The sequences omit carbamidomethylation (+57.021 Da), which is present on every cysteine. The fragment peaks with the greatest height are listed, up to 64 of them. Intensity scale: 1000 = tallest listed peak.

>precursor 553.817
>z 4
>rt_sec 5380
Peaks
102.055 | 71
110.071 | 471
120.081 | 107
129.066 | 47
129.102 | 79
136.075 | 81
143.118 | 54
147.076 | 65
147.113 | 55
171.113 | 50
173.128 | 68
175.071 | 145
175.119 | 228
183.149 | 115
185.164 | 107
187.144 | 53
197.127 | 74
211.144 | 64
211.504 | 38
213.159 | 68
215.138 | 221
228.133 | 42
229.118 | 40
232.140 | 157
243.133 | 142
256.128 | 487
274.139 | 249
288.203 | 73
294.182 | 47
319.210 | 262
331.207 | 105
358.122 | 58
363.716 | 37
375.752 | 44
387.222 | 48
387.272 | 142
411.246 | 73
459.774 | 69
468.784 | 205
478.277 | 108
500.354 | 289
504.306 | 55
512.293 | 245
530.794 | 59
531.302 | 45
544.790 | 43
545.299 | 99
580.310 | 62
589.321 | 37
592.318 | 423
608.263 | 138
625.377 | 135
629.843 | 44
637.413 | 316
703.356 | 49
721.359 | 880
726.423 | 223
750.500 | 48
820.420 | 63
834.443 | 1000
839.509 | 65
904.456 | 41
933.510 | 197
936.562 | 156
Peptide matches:
  ELIDHKADLAVAPLTITHVR	highly likely, 90%
Elemental formula: C99H166N28O29
Calculated monoisotopic mass: 2211.2376 Da
Backbone bonds with an ion: 9 of 19
Precursor neutral mass: 2211.239 Da
Order not shown by the fragments: E1-L2, I3-V11, H18-V19
Peak labels:
a1: 102.055
Imm-H: 110.071
y1: 175.119
a2: 215.138
b2: 243.133
y6^2: 363.716
y3: 411.246
y8-H2O^2: 459.774
y8^2: 468.784
y9^2: 504.306
y4: 512.293
b10-H2O^2: 544.790
y5: 625.377
b12-H2O^2: 629.843
y6: 726.423
y7: 839.509
b8-H2O: 904.456
y8: 936.562
Probably mixed in: SSVLENFVGR, 2+, precursor 554.29. Ions: b2 175.071, y2 232.140, b3 274.139, y3 331.207, b4 387.222, y4 478.277, y5 592.318, y6 721.359, y7 834.443, y8 933.510

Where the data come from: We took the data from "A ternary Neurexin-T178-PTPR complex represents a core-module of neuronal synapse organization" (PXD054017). The study covers Mus musculus and Rattus norvegicus. Sample details: material: brain membrane fraction; treatment: none (input membranes); method: Q Exactive HF-X, HCD top25. For digestion, trypsin was used. Fragmentation mode: HCD.